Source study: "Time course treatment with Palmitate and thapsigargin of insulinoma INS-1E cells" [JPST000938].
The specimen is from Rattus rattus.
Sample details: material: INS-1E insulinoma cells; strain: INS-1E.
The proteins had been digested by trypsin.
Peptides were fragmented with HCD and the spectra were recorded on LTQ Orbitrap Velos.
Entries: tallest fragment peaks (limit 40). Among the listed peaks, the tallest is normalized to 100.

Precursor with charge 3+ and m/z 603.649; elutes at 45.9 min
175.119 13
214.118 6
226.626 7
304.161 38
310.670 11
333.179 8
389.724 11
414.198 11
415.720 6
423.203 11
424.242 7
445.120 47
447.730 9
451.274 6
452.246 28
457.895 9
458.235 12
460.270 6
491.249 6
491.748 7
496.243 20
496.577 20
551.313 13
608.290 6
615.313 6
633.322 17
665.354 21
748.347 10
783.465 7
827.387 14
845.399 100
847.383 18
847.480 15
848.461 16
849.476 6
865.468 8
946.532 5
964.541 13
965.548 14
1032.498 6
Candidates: {"[iTRAQ8plex]-M[Oxidation]VNLSVPDTIDER": "99%"}
PTMs: an iTRAQ 8-plex tag on the N-terminus and oxidation on M1
Theoretical neutral mass: 1807.9293 Da
Explained intensity: 55%
Bonds covered: 9 of 12
Precursor neutral mass: 1807.925 Da
Order not fixed by the main ion series: L4-S5, T9-D11
Annotation:
175.12 → y1+
214.12 → internal VN
304.16 → y2+
414.20 → y7-H2O++
423.20 → y7++
452.25 → b1+
551.31 → b2+
615.31 → y5-H2O+
633.32 → y5+
665.35 → b3+
748.35 → y6+
827.39 → y7-H2O+
845.40 → y7+
865.47 → b5+
946.53 → b6-H2O+
964.54 → b6+
965.55 → b6+ isotope